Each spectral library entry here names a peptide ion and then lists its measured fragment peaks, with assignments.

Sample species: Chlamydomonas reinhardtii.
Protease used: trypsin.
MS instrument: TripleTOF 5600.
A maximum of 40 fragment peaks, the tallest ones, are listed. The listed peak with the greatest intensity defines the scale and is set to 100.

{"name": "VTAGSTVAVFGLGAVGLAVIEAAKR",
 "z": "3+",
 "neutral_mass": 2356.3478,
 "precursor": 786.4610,
 "ms2": [[120.083, 23, "F immonium"], [183.115, 13, "b(2)-18"], [254.156, 21], [299.176, 21], [341.225, 13], [353.216, 30], [375.216, 15], [382.163, 16], [398.210, 21, "b(5)-18"], [445.299, 22], [469.258, 15], [481.250, 23], [488.286, 20], [574.343, 30], [588.352, 16], [598.330, 32, "b(7)-18"], [625.370, 15], [639.317, 13], [669.366, 19, "b(8)-18"], [687.415, 15, "y(6)"], [687.443, 23], [712.941, 17, "y(15)^2+"], [836.021, 21], [857.521, 34, "y(8)"], [857.546, 34], [871.534, 36, "y(18)^2+"], [921.056, 15, "y(19)^2+"], [970.609, 53, "y(9)"], [971.570, 23, "y(20)^2+"], [990.542, 15, "b(11)"], [1027.638, 100, "y(10)"], [1027.676, 21], [1079.150, 21], [1126.694, 40, "y(11)"], [1126.734, 30], [1197.776, 17], [1254.756, 61, "y(13)"], [1367.846, 19, "y(14)"], [1424.873, 30, "y(15)"], [1571.919, 21, "y(16)"]]}
Probability: 99%